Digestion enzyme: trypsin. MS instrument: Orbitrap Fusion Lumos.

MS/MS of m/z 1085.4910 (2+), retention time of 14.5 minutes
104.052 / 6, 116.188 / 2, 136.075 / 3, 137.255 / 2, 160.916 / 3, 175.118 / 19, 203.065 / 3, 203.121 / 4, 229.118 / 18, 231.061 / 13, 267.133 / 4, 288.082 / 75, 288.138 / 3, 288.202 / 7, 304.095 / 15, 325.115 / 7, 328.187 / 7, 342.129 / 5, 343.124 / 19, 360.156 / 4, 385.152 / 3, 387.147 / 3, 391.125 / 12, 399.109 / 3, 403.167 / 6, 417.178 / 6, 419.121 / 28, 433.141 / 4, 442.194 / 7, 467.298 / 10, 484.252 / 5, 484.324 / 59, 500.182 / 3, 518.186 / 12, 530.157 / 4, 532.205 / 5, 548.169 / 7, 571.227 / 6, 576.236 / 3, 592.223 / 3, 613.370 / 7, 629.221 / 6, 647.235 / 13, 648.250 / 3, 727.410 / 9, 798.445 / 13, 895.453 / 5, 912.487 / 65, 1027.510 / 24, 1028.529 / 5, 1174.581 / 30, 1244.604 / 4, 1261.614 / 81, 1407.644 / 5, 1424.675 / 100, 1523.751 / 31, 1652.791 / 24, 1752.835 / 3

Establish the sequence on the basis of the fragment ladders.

The uncharged mass of the precursor at m/z 1085.4910 (2+) is 2168.967 Da.

y series, read from the C-terminus, starting from water plus a proton (19.018):
y1 175.118: +156.100 = R
y2 288.202: +113.084 = L/I
y4 484.324: +196.122 = a gap that fits P + V (order open)
y5 613.370: +129.046 = E
y6 727.410: +114.040 = N
y7 798.445: +71.035 = A
y8 912.487: +114.042 = N
y9 1027.510: +115.023 = D
y10 1174.581: +147.071 = F
y11 1261.614: +87.033 = S
y12 1424.675: +163.061 = Y
y13 1523.751: +99.076 = V
y14 1652.791: +129.040 = E
Spacing between the final y ion and MH+: 517.18 = an unresolved gap

Stepping through the b ions from the N-terminus, beginning from a proton (1.007):
b2 231.061: +230.054 = perhaps D + D
b3 288.082: +57.021 = G
b4 419.121: +131.039 = M
b5 518.186: +99.065 = V
b6 647.235: +129.049 = E

Reading, N- to C-terminus: [gap 230.054]GMVEVYSFDNANE[gap 196.122]LR (unresolved stretches are given as masses). L stands for leucine or isoleucine, which have the same mass.

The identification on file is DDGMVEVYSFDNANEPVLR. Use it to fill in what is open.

230.054: DD, 230.054 by calculation
196.122: PV, 196.121 by calculation
The peptide's calculated mass is 2168.968 Da.

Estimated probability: 0.99
Peak identities: 175.12: y1, 288.20: y2, 484.32: y4, 613.37: y5, 727.41: y6, 798.45: y7, 912.49: y8, 1027.51: y9, 1174.58: y10, 1261.61: y11, 1424.68: y12, 1523.75: y13, 1652.79: y14, 231.06: b2, 288.08: b3, 419.12: b4, 518.19: b5, 647.24: b6, 467.30: y4-NH3, 895.45: y8-NH3, 1407.64: y12-NH3, 500.18: b5-H2O, 629.22: b6-H2O, 203.07: a2, 391.13: a4, 229.12: internal-VE, 288.14: internal-GMV, 304.10: internal-DGM, 328.19: internal-VEV, 360.16: internal-MVE, 417.18: internal-GMVE, 104.05: imm(M), 136.08: imm(Y)